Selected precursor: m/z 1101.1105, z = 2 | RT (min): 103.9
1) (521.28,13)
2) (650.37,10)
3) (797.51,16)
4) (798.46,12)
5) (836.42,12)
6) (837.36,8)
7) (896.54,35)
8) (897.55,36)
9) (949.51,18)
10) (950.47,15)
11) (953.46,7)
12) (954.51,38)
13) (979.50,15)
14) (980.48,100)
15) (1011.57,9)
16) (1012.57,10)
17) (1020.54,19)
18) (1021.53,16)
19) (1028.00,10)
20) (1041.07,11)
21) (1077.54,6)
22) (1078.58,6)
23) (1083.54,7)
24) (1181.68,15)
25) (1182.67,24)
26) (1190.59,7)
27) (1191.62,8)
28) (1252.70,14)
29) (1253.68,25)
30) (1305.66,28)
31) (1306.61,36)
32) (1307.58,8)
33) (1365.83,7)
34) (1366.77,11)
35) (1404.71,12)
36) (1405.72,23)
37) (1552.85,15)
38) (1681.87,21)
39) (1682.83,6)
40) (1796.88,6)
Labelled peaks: y7 at 797.51, y8 +V at 896.54, y9 +D at 1011.57, y11 +GL at 1181.68, y12 +A at 1252.70, y13 +L at 1365.83, b2 +[TMTpro]-TD at 521.28, b3 +E at 650.37, b4 +W at 836.42, b5 +L at 949.51, b6 +A at 1020.54, b7 +G at 1077.54, b8 +L at 1190.59, b9 +D at 1305.66, b10 +V at 1404.71, b13-H2O at 1681.87, b4 13C at 837.36, b13-H2O 13C at 1682.83
Best match: [TMTpro]-TDEWLAGLDVPVVLVDR
Probability correct: 99%
Precursor mass error: +0.0 ppm; Matched intensity: 37%; Backbone bonds with an ion: 9 of 16; Species: Streptomyces formicae; Observed mass: 2200.206 Da; Residues the ladder does not order: T1-D2, P11-R17

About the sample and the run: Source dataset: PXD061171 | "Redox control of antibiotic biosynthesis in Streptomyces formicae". The biological material was derived from Streptomyces formicae. Conditions of this sample: material: whole-cell biomass; medium: SFM agar; time: 5 days growth. Digestion of the proteins employed trypsin. Fragmentation: CID; instrument: Orbitrap Eclipse. Expect fragment mass errors of up to 0.5 m/z.